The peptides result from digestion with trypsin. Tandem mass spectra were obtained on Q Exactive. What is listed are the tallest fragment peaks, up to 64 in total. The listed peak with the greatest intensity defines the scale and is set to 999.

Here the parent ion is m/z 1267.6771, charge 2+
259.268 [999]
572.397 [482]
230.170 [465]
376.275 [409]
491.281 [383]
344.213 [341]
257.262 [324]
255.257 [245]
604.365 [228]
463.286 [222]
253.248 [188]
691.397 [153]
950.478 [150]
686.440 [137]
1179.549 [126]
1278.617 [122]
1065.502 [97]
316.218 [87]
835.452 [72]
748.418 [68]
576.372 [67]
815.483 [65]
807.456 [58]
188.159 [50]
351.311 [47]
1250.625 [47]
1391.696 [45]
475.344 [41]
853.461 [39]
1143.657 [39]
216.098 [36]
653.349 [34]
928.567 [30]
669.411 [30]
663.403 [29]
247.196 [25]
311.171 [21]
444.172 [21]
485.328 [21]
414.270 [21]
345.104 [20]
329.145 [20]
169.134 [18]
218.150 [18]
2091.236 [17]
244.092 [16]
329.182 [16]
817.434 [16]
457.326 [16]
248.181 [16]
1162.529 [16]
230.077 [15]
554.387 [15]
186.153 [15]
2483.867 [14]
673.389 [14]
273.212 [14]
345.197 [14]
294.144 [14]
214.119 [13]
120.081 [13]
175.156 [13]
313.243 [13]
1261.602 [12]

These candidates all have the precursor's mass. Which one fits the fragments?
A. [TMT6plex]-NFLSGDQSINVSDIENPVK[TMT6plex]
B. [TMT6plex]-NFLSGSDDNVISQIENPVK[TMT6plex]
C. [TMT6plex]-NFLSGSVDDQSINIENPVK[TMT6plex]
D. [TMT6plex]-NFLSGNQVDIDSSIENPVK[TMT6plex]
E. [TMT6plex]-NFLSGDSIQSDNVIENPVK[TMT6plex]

B

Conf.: 99%
Ion assignments: 376.275 (y1+ +K[TMT6plex]); 475.344 (y2+ +V); 572.397 (y3+ +P); 686.440 (y4+ +N); 815.483 (y5+ +E); 928.567 (y6+ +I); 1143.657 (y8+ +SQ); 344.213 (b1+ +[TMT6plex]-N); 491.281 (b2+ +F); 604.365 (b3+ +L); 691.397 (b4+ +S); 748.418 (b5+ +G); 835.452 (b6+ +S); 950.478 (b7+ +D); 1065.502 (b8+ +D); 1179.549 (b9+ +N); 1278.617 (b10+ +V); 1391.696 (b11+ +I); 554.387 (y3-H2O+); 669.411 (y4-NH3+); 673.389 (b4-H2O+); 817.434 (b6-H2O+); 1162.529 (b9-NH3+); 316.218 (a1+); 463.286 (a2+); 576.372 (a3+); 663.403 (a4+); 807.456 (a6+); 1250.625 (a10+); 214.119 (internal-NV); 216.098 (internal-SQ); 230.077 (internal-DN); 244.092 (internal-EN); 311.171 (internal-NPV); 329.145 (internal-DNV); 329.182 (internal-ISQ); 345.104 (internal-DDN); 444.172 (internal-DDNV); 120.081 (F immonium); 230.170 (tag ion)